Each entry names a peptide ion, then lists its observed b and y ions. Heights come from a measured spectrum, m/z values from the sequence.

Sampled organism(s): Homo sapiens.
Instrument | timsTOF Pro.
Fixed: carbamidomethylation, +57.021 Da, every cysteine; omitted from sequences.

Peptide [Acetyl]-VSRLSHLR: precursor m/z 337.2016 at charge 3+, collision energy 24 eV
<peaks>
  288.203 | 0.42 (y2)
  385.219 | 1.00 (b3)
  391.243 | 0.12 (y6²⁺)
  425.262 | 0.23 (y3)
  498.303 | 0.19 (b4)
  512.294 | 0.13 (y4)
  585.336 | 0.10 (b5)
  625.378 | 0.13 (y5)
  722.394 | 0.03 (b6)
</peaks>

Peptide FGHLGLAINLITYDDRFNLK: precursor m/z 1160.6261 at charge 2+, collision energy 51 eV
<peaks>
  342.156 | 1.00 (b3)
  455.240 | 0.92 (b4)
  512.262 | 0.35 (b5)
  625.346 | 0.69 (b6)
  677.409 | 0.44 (y5)
  696.383 | 0.98 (b7)
  792.436 | 0.16 (y6)
  809.467 | 0.48 (b8)
  907.463 | 0.72 (y7)
  923.510 | 0.25 (b9)
  1036.594 | 0.26 (b10)
  1171.574 | 0.55 (y9)
  1413.789 | 0.35 (b13)
</peaks>

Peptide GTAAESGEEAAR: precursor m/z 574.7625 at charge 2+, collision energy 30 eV
<peaks>
  430.193 | 0.85 (b5)
  446.236 | 0.81 (y4)
  575.278 | 0.54 (y5)
  632.300 | 0.33 (y6)
  719.332 | 1.00 (y7)
  848.374 | 0.94 (y8)
  919.412 | 0.55 (y9)
  990.449 | 0.29 (y10)
</peaks>

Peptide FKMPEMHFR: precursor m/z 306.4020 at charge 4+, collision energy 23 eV
<peaks>
  276.171 | 0.40 (b2)
  322.187 | 0.71 (y2)
  407.211 | 0.20 (b3)
  459.246 | 1.00 (y3)
  590.287 | 0.32 (y4)
  719.329 | 0.51 (y5)
  816.382 | 0.19 (y6)
</peaks>

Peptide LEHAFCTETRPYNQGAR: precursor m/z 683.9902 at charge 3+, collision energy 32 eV
<peaks>
  243.134 | 0.46 (b2)
  380.193 | 0.72 (b3)
  431.236 | 0.15 (y4)
  451.230 | 0.25 (b4)
  531.776 | 0.35 (y9²⁺)
  545.237 | 0.27 (b9²⁺)
  545.279 | 0.06 (y5)
  596.297 | 0.27 (y10²⁺)
  598.298 | 0.23 (b5)
  623.288 | 0.14 (b10²⁺)
  646.821 | 0.36 (y11²⁺)
  708.342 | 0.30 (y6)
  726.836 | 0.78 (y12²⁺)
  753.346 | 0.24 (b12²⁺)
  758.329 | 0.42 (b6)
  800.370 | 0.64 (y13²⁺)
  805.395 | 0.35 (y7)
  835.889 | 1.00 (y14²⁺)
  859.377 | 0.14 (b7)
  874.396 | 0.16 (b14²⁺)
  904.418 | 0.83 (y15²⁺)
  938.426 | 0.25 (b16²⁺)
  968.940 | 0.31 (y16²⁺)
  988.419 | 0.40 (b8)
</peaks>

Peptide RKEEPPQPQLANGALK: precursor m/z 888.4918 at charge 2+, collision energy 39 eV
<peaks>
  502.298 | 1.00 (y5)
  543.289 | 0.65 (b4)
  573.336 | 0.60 (y6)
  865.453 | 0.43 (b7)
  911.531 | 0.83 (y9)
  1039.589 | 0.26 (y10)
  1090.564 | 0.14 (b9)
  1203.648 | 0.12 (b10)
  1233.695 | 0.58 (y12)
</peaks>

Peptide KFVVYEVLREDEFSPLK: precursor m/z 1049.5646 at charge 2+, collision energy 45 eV
<peaks>
  260.197 | 0.50 (y2)
  357.250 | 0.44 (y3)
  375.239 | 1.00 (b3)
  444.282 | 0.21 (y4)
  474.307 | 0.20 (b4)
  591.350 | 0.61 (y5)
  720.393 | 0.22 (y6)
  964.462 | 0.10 (y8)
</peaks>

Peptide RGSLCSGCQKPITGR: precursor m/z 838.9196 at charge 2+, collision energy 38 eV
<peaks>
  574.277 | 0.36 (b5)
  1006.419 | 0.71 (b9)
  1016.531 | 0.41 (y9)
  1231.567 | 0.50 (b11)
  1263.593 | 1.00 (y11)
</peaks>

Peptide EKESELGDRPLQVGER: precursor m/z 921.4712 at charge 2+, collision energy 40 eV
<peaks>
  361.183 | 1.00 (y3)
  460.251 | 0.87 (y4)
  474.219 | 0.76 (b4)
  603.262 | 0.18 (b5)
  798.447 | 0.76 (y7)
  888.395 | 0.85 (b8)
  954.548 | 0.76 (y8)
</peaks>

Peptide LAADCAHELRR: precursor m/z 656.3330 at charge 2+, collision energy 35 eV
<peaks>
  331.220 | 1.00 (y2)
  371.193 | 0.45 (b4)
  444.304 | 0.16 (y3)
  531.223 | 0.26 (b5)
  573.347 | 0.71 (y4)
  602.260 | 0.13 (b6)
  710.406 | 0.67 (y5)
  739.319 | 1.00 (b7)
  781.443 | 0.32 (y6)
  868.362 | 0.88 (b8)
  941.473 | 0.12 (y7)
  1056.500 | 0.41 (y8)
  1127.537 | 0.26 (y9)
  1137.547 | 0.44 (b10)
</peaks>

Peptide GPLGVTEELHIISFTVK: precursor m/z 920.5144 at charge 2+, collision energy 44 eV
<peaks>
  246.181 | 0.32 (y2)
  325.187 | 1.00 (b4)
  347.229 | 0.41 (y3)
  424.255 | 0.62 (b5)
  494.297 | 0.40 (y4)
  525.303 | 0.11 (b6)
  581.329 | 0.59 (y5)
  654.346 | 0.22 (b7)
  694.413 | 0.83 (y6)
  783.388 | 0.53 (b8)
  944.556 | 0.26 (y8)
  1033.531 | 0.36 (b10)
  1057.641 | 0.47 (y9)
  1146.615 | 0.12 (b11)
  1186.683 | 0.41 (y10)
  1315.726 | 0.11 (y11)
  1416.773 | 0.24 (y12)
</peaks>

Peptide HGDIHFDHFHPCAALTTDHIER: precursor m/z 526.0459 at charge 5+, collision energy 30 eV
<peaks>
  304.162 | 0.24 (y2)
  310.115 | 0.37 (b3)
  354.167 | 0.16 (b6²⁺)
  417.246 | 0.47 (y3)
  423.199 | 0.40 (b4)
  436.217 | 0.25 (y7²⁺)
  480.210 | 0.31 (b8²⁺)
  492.759 | 0.10 (y8²⁺)
  528.278 | 0.22 (y9²⁺)
  553.744 | 0.16 (b9²⁺)
  554.305 | 1.00 (y4)
  560.258 | 0.28 (b5)
  563.796 | 0.37 (y10²⁺)
  622.273 | 0.42 (b10²⁺)
  643.812 | 0.26 (y11²⁺)
  669.331 | 0.19 (y5)
  670.800 | 0.25 (b11²⁺)
  692.338 | 0.16 (y12²⁺)
  707.326 | 0.18 (b6)
  750.815 | 0.19 (b12²⁺)
  770.379 | 0.23 (y6)
  821.852 | 0.24 (b14²⁺)
  822.353 | 0.49 (b7)
  871.427 | 0.29 (y7)
  878.394 | 0.15 (b15²⁺)
  959.412 | 0.13 (b8)
  960.445 | 0.15 (y16²⁺)
  984.511 | 0.04 (y8)
  1055.548 | 0.13 (y9)
  1106.480 | 0.09 (b9)
  1126.585 | 0.27 (y10)
  1243.539 | 0.09 (b10)
</peaks>